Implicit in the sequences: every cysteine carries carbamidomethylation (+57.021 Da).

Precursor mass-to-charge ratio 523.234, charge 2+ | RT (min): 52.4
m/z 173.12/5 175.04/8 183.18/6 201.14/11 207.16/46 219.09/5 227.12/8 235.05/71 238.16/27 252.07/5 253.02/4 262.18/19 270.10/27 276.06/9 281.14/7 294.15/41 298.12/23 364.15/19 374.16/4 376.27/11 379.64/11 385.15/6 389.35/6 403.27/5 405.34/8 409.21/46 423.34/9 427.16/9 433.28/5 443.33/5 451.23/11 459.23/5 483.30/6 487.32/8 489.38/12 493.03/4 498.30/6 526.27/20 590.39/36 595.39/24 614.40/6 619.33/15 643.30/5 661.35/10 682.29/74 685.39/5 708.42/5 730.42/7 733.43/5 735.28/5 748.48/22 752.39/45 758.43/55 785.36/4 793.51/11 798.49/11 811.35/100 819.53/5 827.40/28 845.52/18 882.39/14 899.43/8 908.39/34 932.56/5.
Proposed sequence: YAESADFSR
Estimated confidence: very high, 99%
Calculated mass: 1044.4512 Da; Backbone bonds with an ion: 7 of 8; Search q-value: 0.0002; Observed mass: 1044.453 Da
Peak annotations: 811.35 (y7), 682.29 (y6), 235.05 (b2), 207.16 (a2), 409.21 (y3), 595.39 (y5), 298.12 (y5 2+), 262.18 (y2), 364.15 (b3), 619.33 (b6-H2O), 882.39 (y8), 451.23 (b4), 175.04 (y1)

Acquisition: Sample species: Leishmania donovani. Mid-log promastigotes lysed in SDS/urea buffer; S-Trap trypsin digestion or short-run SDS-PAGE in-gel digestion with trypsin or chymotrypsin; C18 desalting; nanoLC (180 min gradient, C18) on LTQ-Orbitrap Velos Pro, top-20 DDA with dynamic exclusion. Experimental condition: strain: HU3; material: promastigote cells; time: mid-logarithmic growth phase; medium: RPMI with 10% fetal bovine serum and hemin. The enzyme used for digestion was trypsin. Run on LTQ Orbitrap Velos. The fragment scans are low resolution (about ±0.5 m/z).